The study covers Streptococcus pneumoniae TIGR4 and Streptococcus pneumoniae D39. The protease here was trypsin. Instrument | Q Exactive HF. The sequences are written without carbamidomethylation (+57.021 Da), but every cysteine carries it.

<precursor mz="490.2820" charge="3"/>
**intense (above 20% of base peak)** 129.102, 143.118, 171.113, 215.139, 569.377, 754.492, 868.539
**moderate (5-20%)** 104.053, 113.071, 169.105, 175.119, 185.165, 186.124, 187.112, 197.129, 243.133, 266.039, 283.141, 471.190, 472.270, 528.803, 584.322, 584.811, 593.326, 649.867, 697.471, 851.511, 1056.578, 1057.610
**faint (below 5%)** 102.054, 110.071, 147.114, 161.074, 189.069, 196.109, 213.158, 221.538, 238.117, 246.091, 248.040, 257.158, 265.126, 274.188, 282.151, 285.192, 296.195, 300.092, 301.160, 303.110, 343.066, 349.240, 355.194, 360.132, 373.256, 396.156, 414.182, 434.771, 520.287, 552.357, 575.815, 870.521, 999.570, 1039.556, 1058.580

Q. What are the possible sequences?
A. AVLEGMNGKPVVVR (99%)

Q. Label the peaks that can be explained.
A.
imm(E): 102.054
imm(M): 104.053
a2: 143.118
int GM-CO: 161.074
b2: 171.113
y1: 175.119
int VL-CO: 185.165
int GK: 186.124
int GM: 189.069
int PV: 197.129
int VL: 213.158
int LE-CO: 215.139
int LE: 243.133
int MN: 246.091
y2-NH3: 257.158
y2: 274.188
y5(2+): 285.192
int PVV: 296.195
int GMN: 303.110
y6(2+): 349.240
int GMNG: 360.132
y3: 373.256
y8(2+): 434.771
y10-NH3(2+): 520.287
y10(2+): 528.803
y5: 569.377
y11-H2O(2+): 584.322
y11-NH3(2+): 584.811
y11(2+): 593.326
y12(2+): 649.867
y6: 697.471
y7: 754.492
y8-NH3: 851.511
y8: 868.539
y9: 999.570

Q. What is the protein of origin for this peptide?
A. Phosphoenolpyruvate-protein phosphotransferase (ptsI, A0A0H2ZMY1, Streptococcus pneumoniae), residues 321 to 334.

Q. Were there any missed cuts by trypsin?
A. No missed sites.

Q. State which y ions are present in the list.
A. y1, y2, y3, y5, y6, y7, y8, y9, y10, y11 and y12.